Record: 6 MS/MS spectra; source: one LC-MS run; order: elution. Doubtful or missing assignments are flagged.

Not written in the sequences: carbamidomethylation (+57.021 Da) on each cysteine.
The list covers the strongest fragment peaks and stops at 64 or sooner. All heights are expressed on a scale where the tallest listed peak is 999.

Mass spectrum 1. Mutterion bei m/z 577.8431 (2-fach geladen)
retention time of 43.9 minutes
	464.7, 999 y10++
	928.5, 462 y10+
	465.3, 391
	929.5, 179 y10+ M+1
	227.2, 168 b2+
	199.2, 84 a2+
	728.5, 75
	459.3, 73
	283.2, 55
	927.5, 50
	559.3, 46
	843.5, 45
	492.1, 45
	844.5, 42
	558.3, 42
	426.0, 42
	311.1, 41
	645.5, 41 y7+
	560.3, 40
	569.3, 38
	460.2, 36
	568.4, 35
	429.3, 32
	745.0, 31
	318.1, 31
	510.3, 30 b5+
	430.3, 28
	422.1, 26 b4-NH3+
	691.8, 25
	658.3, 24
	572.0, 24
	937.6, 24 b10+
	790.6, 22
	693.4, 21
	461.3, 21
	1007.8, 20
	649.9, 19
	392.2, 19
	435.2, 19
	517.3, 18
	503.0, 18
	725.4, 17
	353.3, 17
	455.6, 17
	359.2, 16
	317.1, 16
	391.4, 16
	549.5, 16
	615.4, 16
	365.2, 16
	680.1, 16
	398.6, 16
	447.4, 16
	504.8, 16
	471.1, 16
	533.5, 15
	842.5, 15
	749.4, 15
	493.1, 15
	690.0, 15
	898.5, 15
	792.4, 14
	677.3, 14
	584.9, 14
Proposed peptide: LLPN(deam)AAGSLVAK [90%]
Mass error: +0.8 ppm
Bond coverage: 3 of 11
Protein match: Phosphoglycerate kinase (pgk, U1F9C7)
Neutral mass: 1153.672 Da

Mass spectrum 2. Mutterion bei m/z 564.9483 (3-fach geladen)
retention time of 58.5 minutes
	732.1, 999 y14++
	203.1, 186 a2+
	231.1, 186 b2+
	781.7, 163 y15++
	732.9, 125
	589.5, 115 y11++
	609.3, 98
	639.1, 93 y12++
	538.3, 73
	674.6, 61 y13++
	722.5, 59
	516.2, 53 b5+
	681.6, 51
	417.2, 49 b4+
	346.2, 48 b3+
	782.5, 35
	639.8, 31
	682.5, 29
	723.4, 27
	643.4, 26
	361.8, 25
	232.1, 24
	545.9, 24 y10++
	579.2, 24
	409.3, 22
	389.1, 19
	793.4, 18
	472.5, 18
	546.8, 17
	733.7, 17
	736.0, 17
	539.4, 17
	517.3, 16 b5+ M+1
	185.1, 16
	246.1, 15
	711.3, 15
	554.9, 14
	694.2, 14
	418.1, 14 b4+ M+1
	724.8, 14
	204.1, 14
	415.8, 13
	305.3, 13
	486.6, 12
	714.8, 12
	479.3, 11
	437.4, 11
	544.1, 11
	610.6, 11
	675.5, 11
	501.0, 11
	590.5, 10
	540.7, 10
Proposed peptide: MVDAVSFLHDVSTGSK [99%]
Mass error: +2.5 ppm
Bond coverage: 6 of 15
Neutral mass: 1691.823 Da

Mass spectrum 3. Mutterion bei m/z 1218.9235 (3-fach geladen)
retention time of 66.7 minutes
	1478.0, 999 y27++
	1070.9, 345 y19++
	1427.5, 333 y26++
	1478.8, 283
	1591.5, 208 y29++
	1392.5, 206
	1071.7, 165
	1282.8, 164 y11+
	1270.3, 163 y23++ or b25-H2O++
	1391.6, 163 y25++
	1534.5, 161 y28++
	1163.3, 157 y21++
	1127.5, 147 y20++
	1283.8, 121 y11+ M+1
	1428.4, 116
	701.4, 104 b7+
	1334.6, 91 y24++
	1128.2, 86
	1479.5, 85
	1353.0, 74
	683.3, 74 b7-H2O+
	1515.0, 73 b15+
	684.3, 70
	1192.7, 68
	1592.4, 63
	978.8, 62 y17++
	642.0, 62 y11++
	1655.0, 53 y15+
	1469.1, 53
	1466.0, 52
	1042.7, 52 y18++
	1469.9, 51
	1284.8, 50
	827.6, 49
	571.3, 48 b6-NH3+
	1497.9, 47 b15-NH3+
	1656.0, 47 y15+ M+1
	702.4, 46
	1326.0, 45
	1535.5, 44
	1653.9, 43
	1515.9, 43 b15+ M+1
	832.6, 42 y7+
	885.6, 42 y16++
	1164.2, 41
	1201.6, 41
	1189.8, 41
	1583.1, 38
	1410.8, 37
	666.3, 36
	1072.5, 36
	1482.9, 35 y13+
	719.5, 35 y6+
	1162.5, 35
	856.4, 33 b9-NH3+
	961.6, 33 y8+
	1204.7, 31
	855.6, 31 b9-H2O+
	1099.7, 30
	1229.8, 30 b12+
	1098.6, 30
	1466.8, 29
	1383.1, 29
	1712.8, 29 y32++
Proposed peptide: TEDGANITADQITALGQWDATAQ(deam)PSHEIQFTPAR [55%]; TEDGANITADQITALGQ(deam)WDATAQPSHEIQFTPAR [25%]
Neutral mass: 3653.749 Da

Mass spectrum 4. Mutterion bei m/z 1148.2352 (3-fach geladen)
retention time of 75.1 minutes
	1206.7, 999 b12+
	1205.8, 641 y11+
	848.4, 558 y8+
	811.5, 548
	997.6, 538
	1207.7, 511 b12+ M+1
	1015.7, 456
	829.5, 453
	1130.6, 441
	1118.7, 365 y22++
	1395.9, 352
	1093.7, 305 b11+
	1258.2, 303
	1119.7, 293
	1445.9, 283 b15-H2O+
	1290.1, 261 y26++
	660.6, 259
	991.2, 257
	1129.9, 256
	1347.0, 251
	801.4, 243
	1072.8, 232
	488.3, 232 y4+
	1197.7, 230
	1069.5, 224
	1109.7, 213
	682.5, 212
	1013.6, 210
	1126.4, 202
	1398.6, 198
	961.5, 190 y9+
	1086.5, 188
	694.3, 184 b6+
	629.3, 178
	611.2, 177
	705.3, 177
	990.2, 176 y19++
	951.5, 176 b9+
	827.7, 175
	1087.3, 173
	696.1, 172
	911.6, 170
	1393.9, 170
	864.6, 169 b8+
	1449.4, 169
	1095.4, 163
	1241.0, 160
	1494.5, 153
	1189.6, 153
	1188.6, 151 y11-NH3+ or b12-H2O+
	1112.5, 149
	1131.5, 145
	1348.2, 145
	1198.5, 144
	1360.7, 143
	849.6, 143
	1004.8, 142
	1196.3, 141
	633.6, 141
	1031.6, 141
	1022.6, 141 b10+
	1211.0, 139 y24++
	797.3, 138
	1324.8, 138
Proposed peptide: AMVTQYGLSAAIGTVQLGSGDSEPFLGMTAGQQR picked at isotope +1 [85%]
Bond coverage: 11 of 33
Protein match: ATP-dependent zinc metalloprotease FtsH (ftsH, U1FCK7)
Neutral mass: 3441.684 Da (M+1 peak)

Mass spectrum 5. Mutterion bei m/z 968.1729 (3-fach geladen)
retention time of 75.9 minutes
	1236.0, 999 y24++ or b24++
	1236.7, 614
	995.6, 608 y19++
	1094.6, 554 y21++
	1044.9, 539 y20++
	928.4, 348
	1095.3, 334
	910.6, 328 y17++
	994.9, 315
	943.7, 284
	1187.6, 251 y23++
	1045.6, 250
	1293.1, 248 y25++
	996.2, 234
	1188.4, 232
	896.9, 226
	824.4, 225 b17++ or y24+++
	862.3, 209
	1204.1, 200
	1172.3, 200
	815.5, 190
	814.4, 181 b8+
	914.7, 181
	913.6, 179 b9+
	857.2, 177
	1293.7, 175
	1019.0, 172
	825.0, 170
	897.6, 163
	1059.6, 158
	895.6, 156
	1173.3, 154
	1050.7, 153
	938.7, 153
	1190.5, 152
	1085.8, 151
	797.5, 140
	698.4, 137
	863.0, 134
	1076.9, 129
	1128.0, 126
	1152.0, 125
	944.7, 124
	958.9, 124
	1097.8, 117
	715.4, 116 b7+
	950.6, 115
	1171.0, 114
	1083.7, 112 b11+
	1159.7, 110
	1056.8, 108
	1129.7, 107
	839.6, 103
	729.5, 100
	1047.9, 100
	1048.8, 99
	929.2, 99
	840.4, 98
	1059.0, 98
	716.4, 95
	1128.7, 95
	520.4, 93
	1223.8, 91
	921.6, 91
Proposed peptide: AFVNPGEVVGLPAILGIDN(deam)HDEVLADAR [40%]
Neutral mass: 2901.497 Da

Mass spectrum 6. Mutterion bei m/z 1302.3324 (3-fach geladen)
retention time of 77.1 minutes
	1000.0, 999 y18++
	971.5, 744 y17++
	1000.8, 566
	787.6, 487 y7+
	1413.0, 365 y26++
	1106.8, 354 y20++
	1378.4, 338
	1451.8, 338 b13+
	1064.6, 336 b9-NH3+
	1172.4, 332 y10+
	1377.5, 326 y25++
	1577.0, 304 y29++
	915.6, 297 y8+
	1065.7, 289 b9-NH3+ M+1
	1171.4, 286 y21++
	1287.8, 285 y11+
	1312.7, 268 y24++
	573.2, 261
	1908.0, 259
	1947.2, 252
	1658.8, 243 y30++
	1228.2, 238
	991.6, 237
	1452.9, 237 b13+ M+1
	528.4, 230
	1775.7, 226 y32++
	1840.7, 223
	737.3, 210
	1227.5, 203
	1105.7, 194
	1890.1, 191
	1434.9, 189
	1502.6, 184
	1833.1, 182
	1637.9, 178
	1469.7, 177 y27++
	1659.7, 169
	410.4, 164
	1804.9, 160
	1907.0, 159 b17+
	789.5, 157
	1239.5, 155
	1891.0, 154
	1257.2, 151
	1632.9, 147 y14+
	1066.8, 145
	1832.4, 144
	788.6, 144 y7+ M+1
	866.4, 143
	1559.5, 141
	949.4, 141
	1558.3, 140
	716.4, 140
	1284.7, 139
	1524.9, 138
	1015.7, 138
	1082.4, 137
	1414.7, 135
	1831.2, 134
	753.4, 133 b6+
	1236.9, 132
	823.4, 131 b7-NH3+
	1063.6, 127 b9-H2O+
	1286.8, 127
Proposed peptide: QINAYYSQLAEGLLENVGPLVETDN(deam)QEKPLSIAMR [65%]; QINAYYSQLAEGLLENVGPLVETDNQ(deam)EKPLSIAMR [25%]
Protein match: DNA-directed RNA polymerase subunit omega (rpoZ, U1F2N1)
Neutral mass: 3903.975 Da

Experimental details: Species: Cutibacterium granulosum DSM 20700. Digestion protease: trypsin. Recorded with CID fragmentation (instrument: Orbitrap Fusion Lumos). Low-resolution MS/MS; allow 0.5 m/z on fragment masses.